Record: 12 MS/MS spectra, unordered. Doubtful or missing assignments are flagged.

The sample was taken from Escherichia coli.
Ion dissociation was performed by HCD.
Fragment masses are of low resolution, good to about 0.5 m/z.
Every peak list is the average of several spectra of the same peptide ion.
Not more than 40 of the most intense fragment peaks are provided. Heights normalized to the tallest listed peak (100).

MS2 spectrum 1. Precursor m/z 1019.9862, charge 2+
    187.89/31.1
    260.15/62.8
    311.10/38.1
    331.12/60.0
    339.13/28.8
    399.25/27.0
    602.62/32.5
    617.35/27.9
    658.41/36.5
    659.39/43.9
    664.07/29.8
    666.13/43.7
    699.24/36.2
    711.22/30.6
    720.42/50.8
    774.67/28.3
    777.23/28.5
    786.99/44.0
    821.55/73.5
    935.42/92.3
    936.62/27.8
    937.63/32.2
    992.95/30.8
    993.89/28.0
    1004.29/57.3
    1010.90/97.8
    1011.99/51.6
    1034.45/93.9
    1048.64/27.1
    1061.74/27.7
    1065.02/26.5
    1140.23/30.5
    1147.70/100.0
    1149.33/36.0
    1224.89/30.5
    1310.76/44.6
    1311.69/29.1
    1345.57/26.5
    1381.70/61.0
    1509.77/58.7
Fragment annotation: y7 720.42, y8 +T 821.55, y9 +N 935.42, y10 +V 1034.45, y11 +L 1147.70, y12 +Y 1310.76, y13 +A 1381.70, y14 +Q 1509.77, b2 +MQ 260.15, b3 +A 331.12, b7 658.41, b8-H2O 711.22, prec-H2O++ 1010.90, y12 13C 1311.69
Proposed peptide: MQAAGAQAYLVNTGWN[Deamidated]GTGK
Assignment confidence: 99%
Theoretical neutral mass: 2037.9578 Da | Share of listed intensity explained: 51% | Source protein: Phosphoenolpyruvate carboxykinase (ATP) (pckA, P22259) | Taxon: Escherichia coli

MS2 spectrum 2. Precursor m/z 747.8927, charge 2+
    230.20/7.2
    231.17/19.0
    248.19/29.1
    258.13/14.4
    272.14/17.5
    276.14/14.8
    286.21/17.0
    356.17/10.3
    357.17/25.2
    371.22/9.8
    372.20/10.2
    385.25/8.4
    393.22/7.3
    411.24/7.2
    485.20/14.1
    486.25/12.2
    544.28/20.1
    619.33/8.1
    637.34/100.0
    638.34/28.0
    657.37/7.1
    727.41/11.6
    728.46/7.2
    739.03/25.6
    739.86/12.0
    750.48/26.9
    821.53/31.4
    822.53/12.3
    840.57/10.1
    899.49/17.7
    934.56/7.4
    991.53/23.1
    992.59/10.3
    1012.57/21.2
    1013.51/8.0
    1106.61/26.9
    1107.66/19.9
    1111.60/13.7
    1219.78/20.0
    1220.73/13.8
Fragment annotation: y6 750.48, y7 +A 821.53, y7++ 411.24, y8 +L 934.56, y9 +G 991.53, y10 +D 1106.61, b3-H2O 371.22, b3-NH3 372.20, b5-NH3 544.28, b6-NH3 657.37, b7-H2O 727.41, a2 248.19, b2-H2O or y2-H2O 258.13, b2 or y2 276.14, y11 or b11 1219.78, prec-H2O++ 739.03, y7 13C 822.53, y9 13C 992.59, y10 13C 1107.66
Proposed peptide: QFIDGLAL[Label:13C(6)]PEEEK
Assignment confidence: 98%
Theoretical neutral mass: 1493.7709 Da | Share of listed intensity explained: 46% | Source protein: Adenylosuccinate lyase (purB, P0AB89) | Taxon: Escherichia coli

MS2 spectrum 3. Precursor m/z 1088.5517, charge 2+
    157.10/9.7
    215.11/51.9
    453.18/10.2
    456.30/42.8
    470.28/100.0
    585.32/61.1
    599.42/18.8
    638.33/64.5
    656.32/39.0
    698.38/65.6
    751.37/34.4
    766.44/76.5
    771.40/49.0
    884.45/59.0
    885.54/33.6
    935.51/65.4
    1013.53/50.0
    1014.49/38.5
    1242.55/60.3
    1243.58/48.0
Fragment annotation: y7 766.44, b7 698.38, b8 +W 884.45, b9 +E 1013.53, b11 +TQ 1242.55, a2 157.10, a5 470.28, b8 13C 885.54, b9 13C 1014.49, b11 13C 1243.58
Proposed peptide: LAAIEAEWETQPAPAAFTLF
Assignment confidence: 90%
Theoretical neutral mass: 2175.0888 Da | Share of listed intensity explained: 55% | Source protein: Cytochrome bd-I ubiquinol oxidase subunit 1 (cydA, P0ABJ9) | Taxon: Escherichia coli

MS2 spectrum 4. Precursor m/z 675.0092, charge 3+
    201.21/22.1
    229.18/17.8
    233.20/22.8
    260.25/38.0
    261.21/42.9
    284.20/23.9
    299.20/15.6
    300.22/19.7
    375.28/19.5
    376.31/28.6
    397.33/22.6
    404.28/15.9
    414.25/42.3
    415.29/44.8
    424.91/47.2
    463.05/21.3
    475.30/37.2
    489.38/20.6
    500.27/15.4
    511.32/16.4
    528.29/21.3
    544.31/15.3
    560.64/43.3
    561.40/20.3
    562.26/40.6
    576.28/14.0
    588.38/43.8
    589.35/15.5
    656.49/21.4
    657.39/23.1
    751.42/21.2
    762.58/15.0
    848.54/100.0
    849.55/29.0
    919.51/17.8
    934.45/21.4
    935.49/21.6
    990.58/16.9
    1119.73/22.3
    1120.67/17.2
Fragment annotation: y4 404.28, y5 +A 475.30, y6 +I 588.38, y7 +Y 751.42, y7++ 376.31, y8 +P 848.54, y8++ 424.91, y9 +A 919.51, y10 +A 990.58, b2 +LS 201.21, b5 +FDI 576.28, b8 +NED 934.45, y2-NH3 229.18, y6 13C 589.35, y8 13C 849.55
Proposed peptide: LSFDINEDVAAPYIATGAR
Assignment confidence: 99%
Theoretical neutral mass: 2022.0058 Da | Share of listed intensity explained: 42% | Source protein: Phosphoribosylformylglycinamidine synthase (purL, P15254) | Taxon: Escherichia coli

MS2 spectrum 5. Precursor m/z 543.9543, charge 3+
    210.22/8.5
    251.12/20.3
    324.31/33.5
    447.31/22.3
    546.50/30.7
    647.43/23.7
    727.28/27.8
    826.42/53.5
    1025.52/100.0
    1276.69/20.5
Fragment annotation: y9 1025.52, y13-H2O++ 727.28
Proposed peptide: ASPVLHSLLDTDAYK
Assignment confidence: 60%

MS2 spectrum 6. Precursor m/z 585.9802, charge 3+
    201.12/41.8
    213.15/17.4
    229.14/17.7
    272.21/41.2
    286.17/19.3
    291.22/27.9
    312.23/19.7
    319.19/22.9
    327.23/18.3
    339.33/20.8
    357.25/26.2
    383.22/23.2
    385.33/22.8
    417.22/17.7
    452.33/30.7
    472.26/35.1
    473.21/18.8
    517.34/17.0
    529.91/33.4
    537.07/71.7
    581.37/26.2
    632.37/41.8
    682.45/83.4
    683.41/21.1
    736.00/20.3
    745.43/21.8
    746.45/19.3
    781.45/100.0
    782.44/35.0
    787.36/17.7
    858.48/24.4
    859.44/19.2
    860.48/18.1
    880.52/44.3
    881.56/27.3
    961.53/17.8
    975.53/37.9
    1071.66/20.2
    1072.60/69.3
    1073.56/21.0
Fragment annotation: y3 +WL[Label:13C(6)]K 452.33, y4 +E 581.37, y4++ 291.22, y5 +T 682.45, y6 +V 781.45, y7 +V 880.52, y13++ 736.00, b2 +ID 229.14, b3 +G 286.17, b4 +V 385.33, b10 975.53, b8-H2O 787.36, b9-H2O 858.48, a2 201.12, a4 357.25, y5 13C 683.41, y6 13C 782.44, y7 13C 881.56
Proposed peptide: IDGVFGDTAVVTEWL[Label:13C(6)]K
Assignment confidence: 99%
Theoretical neutral mass: 1754.9186 Da | Share of listed intensity explained: 51% | Source protein: Putative ABC transporter arginine-binding protein 2 (artI, P30859) | Taxon: Escherichia coli

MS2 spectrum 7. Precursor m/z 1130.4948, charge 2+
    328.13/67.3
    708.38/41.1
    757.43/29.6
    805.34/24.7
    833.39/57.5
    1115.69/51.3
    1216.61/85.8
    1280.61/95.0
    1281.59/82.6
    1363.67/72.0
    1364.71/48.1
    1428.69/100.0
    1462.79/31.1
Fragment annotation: y6 708.38, y12 1280.61, b8 833.39, a8 805.34, y12 13C 1281.59
Proposed peptide: GDYPDDAVFTGSVDIM[Oxidation]QGNSR
Assignment confidence: 60%

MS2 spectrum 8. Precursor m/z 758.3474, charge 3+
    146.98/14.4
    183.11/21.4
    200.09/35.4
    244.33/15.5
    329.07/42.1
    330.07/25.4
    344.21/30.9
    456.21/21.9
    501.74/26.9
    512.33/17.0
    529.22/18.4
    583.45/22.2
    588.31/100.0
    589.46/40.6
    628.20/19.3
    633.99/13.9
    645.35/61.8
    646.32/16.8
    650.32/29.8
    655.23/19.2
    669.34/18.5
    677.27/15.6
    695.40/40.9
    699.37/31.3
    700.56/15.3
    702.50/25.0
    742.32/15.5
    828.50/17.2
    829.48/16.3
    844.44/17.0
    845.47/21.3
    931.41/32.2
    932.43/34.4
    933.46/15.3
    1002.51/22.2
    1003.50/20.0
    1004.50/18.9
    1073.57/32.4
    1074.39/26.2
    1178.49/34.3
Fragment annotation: y1 +K 146.98, y5 588.31, y8 +GAQ 844.44, y9 +S 931.41, y10 +A 1002.51, y10++ 501.74, y11 +A 1073.57, b2 +AQ 200.09, b3 +E 329.07, b5 +VT 529.22, y3-H2O 344.21, y6-NH3 699.37, y16-H2O++ 828.50, b2-NH3 183.11, b5-NH3 512.33, y5 13C 589.46, y6-NH3 13C 700.56, y11 13C 1074.39
Proposed peptide: AQEVTADNN[Deamidated]QQAASGAQPEQSK
Assignment confidence: 55%
Other possibilities: AQEVTADN[Deamidated]NQQAASGAQPEQSK - 35%
The doubt is over which residue is modified.
Source protein: Multidrug efflux pump subunit AcrA (acrA, P0AE06) | Taxon: Escherichia coli

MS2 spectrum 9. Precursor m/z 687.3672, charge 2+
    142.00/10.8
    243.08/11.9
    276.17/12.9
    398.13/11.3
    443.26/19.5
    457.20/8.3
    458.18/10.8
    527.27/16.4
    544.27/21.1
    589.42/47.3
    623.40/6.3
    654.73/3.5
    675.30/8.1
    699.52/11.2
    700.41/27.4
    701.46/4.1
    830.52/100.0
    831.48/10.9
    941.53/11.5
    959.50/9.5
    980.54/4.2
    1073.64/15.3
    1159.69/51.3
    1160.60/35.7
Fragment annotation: y2 +EK 276.17, y5 +SIL 589.42, y7 +IQ 830.52, y10 +SNQ 1159.69, b5 544.27, y6-H2O 699.52, y6-NH3 700.41, y8-NH3 941.53, b4-H2O 398.13, b5-NH3 527.27, y6-NH3 13C 701.46, y7 13C 831.48, y10 13C 1160.60
Proposed peptide: DVSNQIQSILEK
Assignment confidence: 90%
Theoretical neutral mass: 1372.7198 Da | Share of listed intensity explained: 77% | Source protein: Membrane-associated protein UidC (uidC, Q47706) | Taxon: Escherichia coli

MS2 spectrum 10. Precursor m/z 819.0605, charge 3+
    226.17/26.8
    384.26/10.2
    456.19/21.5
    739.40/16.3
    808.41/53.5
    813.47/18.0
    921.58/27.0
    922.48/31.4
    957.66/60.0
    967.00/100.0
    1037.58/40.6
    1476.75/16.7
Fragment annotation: y7 808.41, y8 +L 921.58, b11 1037.58, prec-H2O+++ 813.47
Proposed peptide: IPGVSAPENN[Deamidated]GTGSHDLAMNFGIR
Assignment confidence: 50%
Other possibilities: IPGVSAPEN[Deamidated]NGTGSHDLAMNFGIR - 10%
The doubt is over which residue is modified.

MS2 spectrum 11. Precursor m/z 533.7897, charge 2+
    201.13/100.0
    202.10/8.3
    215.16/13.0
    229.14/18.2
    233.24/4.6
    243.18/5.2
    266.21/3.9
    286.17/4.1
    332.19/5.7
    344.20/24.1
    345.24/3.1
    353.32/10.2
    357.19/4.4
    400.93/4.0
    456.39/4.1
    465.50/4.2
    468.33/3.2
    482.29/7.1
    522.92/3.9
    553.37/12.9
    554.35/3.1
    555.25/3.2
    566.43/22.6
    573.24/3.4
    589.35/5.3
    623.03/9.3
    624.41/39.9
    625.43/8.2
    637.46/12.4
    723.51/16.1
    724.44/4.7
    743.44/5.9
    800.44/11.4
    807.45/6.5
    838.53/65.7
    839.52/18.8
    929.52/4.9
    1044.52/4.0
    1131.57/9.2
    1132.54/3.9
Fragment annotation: y2 +L[Label:13C(6)]K 266.21, y3 +S 353.32, y4 +E 482.29, y5 +A 553.37, y6 +A 624.41, y7 +V 723.51, y8 +D 838.53, b2 +DI 229.14, b3 +D 344.20, a2 201.13, y5 13C 554.35, y6 13C 625.43, y7 13C 724.44, y8 13C 839.52
Proposed peptide: DIDVAAESL[Label:13C(6)]K
Assignment confidence: 99%
Theoretical neutral mass: 1065.5649 Da | Share of listed intensity explained: 66% | Source protein: 2-isopropylmalate synthase (leuA, P09151) | Taxon: Escherichia coli

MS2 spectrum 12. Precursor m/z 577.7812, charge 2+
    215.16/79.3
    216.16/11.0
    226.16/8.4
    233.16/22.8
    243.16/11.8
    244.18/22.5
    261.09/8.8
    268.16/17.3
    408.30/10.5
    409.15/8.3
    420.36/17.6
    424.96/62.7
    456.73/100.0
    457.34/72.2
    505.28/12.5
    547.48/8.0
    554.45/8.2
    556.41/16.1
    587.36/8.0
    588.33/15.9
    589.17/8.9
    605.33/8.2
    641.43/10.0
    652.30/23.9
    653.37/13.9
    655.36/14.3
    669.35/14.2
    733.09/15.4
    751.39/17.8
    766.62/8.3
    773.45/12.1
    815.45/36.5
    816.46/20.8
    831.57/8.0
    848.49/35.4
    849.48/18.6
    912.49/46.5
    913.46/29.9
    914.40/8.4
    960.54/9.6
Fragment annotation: y2 +PK 244.18, y4 +NF 505.28, y5 +M[Oxidation] 652.30, y6 +Y 815.45, y6++ 408.30, y7 +P 912.49, y7++ 456.73, b2 +EL 243.16, y2-H2O 226.16, a2 215.16, y6 13C 816.46, y7 13C 913.46
Proposed peptide: ELPYM[Oxidation]NFPK
Assignment confidence: 99%
Theoretical neutral mass: 1153.5478 Da | Share of listed intensity explained: 46% | Source protein: Phosphoenolpyruvate-protein phosphotransferase (ptsI, P08839) | Taxon: Escherichia coli